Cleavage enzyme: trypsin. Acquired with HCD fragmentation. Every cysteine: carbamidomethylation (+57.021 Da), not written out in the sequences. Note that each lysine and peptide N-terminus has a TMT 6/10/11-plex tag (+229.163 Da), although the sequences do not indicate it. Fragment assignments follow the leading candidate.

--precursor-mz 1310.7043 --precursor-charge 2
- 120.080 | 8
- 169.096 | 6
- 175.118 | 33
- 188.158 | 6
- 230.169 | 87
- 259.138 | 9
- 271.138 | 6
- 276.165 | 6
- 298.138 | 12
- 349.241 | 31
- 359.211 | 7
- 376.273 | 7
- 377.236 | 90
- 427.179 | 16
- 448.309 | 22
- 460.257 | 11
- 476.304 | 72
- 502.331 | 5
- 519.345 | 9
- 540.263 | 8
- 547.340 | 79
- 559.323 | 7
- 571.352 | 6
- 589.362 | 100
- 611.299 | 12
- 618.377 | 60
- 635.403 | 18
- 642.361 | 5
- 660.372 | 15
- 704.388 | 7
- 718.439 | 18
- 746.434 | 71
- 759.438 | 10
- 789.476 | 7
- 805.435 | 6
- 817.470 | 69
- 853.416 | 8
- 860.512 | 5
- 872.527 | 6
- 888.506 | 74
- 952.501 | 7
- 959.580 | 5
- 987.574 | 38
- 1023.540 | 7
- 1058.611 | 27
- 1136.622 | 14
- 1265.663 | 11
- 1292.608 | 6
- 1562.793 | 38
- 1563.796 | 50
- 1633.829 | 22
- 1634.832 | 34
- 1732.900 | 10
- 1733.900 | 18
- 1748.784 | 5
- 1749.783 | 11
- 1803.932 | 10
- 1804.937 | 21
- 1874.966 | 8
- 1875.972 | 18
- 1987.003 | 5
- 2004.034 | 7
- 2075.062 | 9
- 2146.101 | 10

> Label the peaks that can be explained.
[(175.118, "y1 +R"), (276.165, "y2 +T"), (502.331, "y4 +LI"), (589.362, "y5 +S"), (704.388, "y6 +D"), (805.435, "y7 +T"), (952.501, "y8 +F"), (1023.540, "y9 +A"), (1136.622, "y10 +L"), (1265.663, "y11 +E"), (1562.793, "y14 +PAE"), (1633.829, "y15 +A"), (1732.900, "y16 +V"), (1803.932, "y17 +A"), (1874.966, "y18 +A"), (377.236, "b1 +F"), (476.304, "b2 +V"), (547.340, "b3 +A"), (618.377, "b4 +A"), (746.434, "b5 +Q"), (817.470, "b6 +A"), (888.506, "b7 +A"), (987.574, "b8 +V"), (1058.611, "b9 +A"), (259.138, "y2-NH3"), (571.352, "y5-H2O"), (349.241, "a1"), (448.309, "a2"), (519.345, "a3"), (718.439, "a5"), (789.476, "a6"), (860.512, "a7"), (959.580, "a8"), (169.096, "internal-AP"), (271.138, "internal-AAQ"), (298.138, "internal-PAE"), (427.179, "internal-PAEE"), (540.263, "internal-PAEEL"), (611.299, "internal-PAEELA"), (120.080, "immonium F"), (230.169, "whole tag"), (1563.796, "y14 M+1"), (1634.832, "y15 M+1"), (1733.900, "y16 M+1"), (1804.937, "y17 M+1"), (1875.972, "y18 M+1")]

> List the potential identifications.
FVAAQAAVAPAEELAFTDSLITR (almost certain)
Probable co-eluting peptide: ETVTVLPGASFFSSDESFAMIR (2+, m/z 1310.65): b2 460.257, b3 559.323, b4 660.372, b5 759.438, y7 853.416, b6 872.527, y16 1748.784